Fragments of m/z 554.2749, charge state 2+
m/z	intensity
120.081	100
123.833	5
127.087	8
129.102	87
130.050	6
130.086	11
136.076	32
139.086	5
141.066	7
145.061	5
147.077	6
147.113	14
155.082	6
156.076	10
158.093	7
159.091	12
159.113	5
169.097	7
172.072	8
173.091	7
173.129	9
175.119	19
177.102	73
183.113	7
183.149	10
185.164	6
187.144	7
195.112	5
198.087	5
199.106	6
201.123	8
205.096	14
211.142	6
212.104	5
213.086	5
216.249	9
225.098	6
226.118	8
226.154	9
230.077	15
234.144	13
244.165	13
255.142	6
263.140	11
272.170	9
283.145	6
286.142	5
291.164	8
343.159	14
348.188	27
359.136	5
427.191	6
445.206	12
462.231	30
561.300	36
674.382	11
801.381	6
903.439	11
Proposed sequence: GFNDIVNGGSK
P(correct): 99%
Formula: C47H74N14O17
Calculated monoisotopic mass: 1106.5356 Da
Matched intensity: 61%
Backbone bonds with an ion: 8 of 10
Order not shown by the fragments: G1-F2, N3-D4
Peak labels: imm(F) (120.08); y(1)-H2O (129.10); a(2) (177.10); y(6) (561.30); y(5) (462.23); y(4) (348.19); int(ND) (230.08); y(1) (147.11); int(NDI) (343.16); b(2) (205.10); y(2) (234.14); y(5)-NH3 (445.21); y(9) (903.44); y(7) (674.38); y(1)-NH3 (130.09); int(NG) (172.07); y(3) (291.16); int(GS) (145.06)

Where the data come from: Sample details: material: conidial surface peptides (trypsin shaving); medium: potato dextrose agar. The proteins underwent trypsin digestion. Measurements were performed with Q Exactive HF as the instrument.